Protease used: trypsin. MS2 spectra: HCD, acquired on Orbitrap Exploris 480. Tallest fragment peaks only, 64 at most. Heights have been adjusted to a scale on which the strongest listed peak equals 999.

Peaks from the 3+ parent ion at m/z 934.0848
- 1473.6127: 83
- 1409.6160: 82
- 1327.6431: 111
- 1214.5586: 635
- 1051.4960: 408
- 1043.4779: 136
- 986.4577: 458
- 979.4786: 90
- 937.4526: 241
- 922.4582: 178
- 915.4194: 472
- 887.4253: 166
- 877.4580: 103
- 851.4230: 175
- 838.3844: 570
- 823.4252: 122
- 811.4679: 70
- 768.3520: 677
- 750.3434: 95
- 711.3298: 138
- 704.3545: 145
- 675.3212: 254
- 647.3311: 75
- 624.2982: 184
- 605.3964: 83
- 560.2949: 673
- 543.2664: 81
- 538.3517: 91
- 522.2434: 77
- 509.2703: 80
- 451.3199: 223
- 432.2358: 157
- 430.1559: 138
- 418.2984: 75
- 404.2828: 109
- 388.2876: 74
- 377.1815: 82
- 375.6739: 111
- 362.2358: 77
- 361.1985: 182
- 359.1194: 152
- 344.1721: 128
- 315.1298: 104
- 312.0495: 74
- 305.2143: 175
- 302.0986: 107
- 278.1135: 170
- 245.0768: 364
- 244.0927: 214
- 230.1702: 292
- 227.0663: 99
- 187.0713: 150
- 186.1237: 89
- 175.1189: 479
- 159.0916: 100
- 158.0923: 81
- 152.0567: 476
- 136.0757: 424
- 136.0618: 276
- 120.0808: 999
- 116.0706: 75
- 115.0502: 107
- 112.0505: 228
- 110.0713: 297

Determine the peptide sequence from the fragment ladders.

The precursor appears at m/z 934.0848 with charge 3+; its neutral mass is 2799.233 Da.

Take water plus a proton (19.018) as the start and read the y series from the C-terminus:
y1 175.1189: +156.1011 = R
y2 361.1985: +186.0796 = W
y3 432.2358: +71.0373 = A
y4 560.2949: +128.0591 = Q
y5 675.3212: +115.0263 = D
y6 838.3844: +163.0632 = Y
y7 937.4526: +99.0682 = V
y8 1051.4960: +114.0434 = N
y9 1214.5586: +163.0626 = Y
y10 1327.6431: +113.0845 = L/I
How far from the last y ion to MH+? 1472.60 = an unread stretch

Start at 1.007 (a proton) and follow the b series from the N-terminus:
b1 362.2358: +361.2285 = G with the terminal +304.21
b2 509.2703: +147.0345 = M(+15.99)
b3 624.2982: +115.0279 = D
b4 711.3298: +87.0316 = S
b5 768.3520: +57.0222 = G
b6 915.4194: +147.0674 = F
b7 986.4577: +71.0383 = A
b8 1043.4779: +57.0202 = G
b(n) 1473.6127: +430.1348 = an unread stretch

These singly charged ions give only part of the sequence: [TMTpro]-GM[Oxidation]DSGFAG[gap 430.1348]LYNVYDQAWR. L = Leu or Ile.

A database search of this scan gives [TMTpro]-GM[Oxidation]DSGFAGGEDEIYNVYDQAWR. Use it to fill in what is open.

GEDE weighs 430.134, for the gap of 430.1348.
Peptide mass: 2799.241 Da (calculated).

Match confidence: 0.99
Ions assigned:
120.08  imm. F
768.35  b(5)+
560.29  y(4)+
1214.56  y(9)+
838.38  y(6)+
175.12  y(1)+
915.42  b(6)+
986.46  b(7)+
136.08  imm. Y
1051.50  y(8)+
245.08  internal-ED
675.32  y(5)+
937.45  y(7)+
244.09  internal-DQ
624.30  b(3)+
361.20  y(2)+
922.46  b(7)-CH4SO+
305.21  whole tag
851.42  b(6)-CH4SO+
278.11  internal-YN
887.43  a(6)+
432.24  y(3)+
359.12  internal-GGED
187.07  internal-GE
704.35  b(5)-CH4SO+
711.33  b(4)+
1043.48  b(8)+
344.17  y(2)-NH3+
1327.64  y(10)+
115.05  internal-GG
302.10  internal-GED
315.13  internal-DQA
159.09  imm. W
227.07  internal-ED-H2O
750.34  b(5)-H2O+
979.48  b(8)-CH4SO+
1473.61  b(12)+
377.18  internal-YNV
1409.62  b(12)-CH4SO+
543.27  y(4)-NH3+
158.09  y(1)-NH3+
509.27  b(2)+
362.24  b(1)+
647.33  b(4)-CH4SO+